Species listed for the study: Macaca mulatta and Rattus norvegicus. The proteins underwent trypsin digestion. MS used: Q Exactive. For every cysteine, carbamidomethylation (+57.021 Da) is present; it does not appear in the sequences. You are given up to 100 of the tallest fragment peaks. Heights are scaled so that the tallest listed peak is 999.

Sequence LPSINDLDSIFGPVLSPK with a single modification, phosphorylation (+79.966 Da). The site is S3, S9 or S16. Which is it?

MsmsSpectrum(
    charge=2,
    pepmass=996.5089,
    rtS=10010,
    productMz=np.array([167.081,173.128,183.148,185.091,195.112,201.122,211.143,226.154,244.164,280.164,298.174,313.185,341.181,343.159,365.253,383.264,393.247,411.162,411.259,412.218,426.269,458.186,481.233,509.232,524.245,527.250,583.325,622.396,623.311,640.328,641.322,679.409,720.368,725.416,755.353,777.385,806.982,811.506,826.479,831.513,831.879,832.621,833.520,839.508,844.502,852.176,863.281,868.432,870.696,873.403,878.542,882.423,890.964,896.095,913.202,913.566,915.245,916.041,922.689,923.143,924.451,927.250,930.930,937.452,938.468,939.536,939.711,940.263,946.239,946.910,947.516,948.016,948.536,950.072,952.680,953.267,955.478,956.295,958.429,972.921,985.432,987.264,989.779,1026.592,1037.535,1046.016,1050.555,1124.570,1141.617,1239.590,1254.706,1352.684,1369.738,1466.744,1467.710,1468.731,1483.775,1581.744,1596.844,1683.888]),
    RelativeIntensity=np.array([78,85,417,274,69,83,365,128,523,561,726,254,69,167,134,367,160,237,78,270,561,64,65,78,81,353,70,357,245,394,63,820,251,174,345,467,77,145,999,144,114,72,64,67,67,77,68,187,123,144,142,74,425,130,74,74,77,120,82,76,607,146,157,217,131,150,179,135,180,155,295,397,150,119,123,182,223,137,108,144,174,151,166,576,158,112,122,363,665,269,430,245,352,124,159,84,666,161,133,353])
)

S16 fits y(6) at 720.368, y(7) at 777.385 and y(8) at 924.451; the alternative, S9, fails to. Checked against b(3) at 298.174, y(7) at 777.385 and y(8) at 924.451: S16 fits, no fit for S3. Site: S16. Peptide: LPSINDLDSIFGPVLS(+79.97)PK.

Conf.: 99%
Assigned peaks: 167.081 int PS-H2O | 173.128 int SI-CO | 183.148 a(2) | 185.091 int PS | 201.122 int SI | 211.143 b(2) | 226.154 y(2)-H2O | 244.164 y(2) | 280.164 b(3)-H2O | 298.174 b(3) | 313.185 y(3)-H3PO4 | 343.159 int IND | 383.264 a(4) | 393.247 b(4)-H2O | 411.162 y(3) | 411.259 b(4) | 412.218 int PSIN | 426.269 y(4)-H3PO4 | 458.186 int NDLD | 524.245 y(4) | 622.396 y(6)-H3PO4 | 623.311 y(5) | 640.328 b(6) | 679.409 y(7)-H3PO4 | 720.368 y(6) | 777.385 y(7) | 826.479 y(8)-H3PO4 | 868.432 b(8) | 882.423 y(16)-H2O^2 | 890.964 y(17)-H3PO4^2 | 924.451 y(8) | 937.452 b(9)-H2O | 947.516 precursor-H3PO4^2 | 948.016 precursor-H3PO4^2 M+1 | 955.478 b(9) | 1026.592 y(10)-H3PO4 | 1037.535 y(9) | 1050.555 b(10)-H2O | 1124.570 y(10) | 1141.617 y(11)-H3PO4 | 1239.590 y(11) | 1254.706 y(12)-H3PO4 | 1352.684 y(12) | 1369.738 y(13)-H3PO4 | 1467.710 y(13) | 1483.775 y(14)-H3PO4 | 1581.744 y(14) | 1596.844 y(15)-H3PO4 | 1683.888 y(16)-H3PO4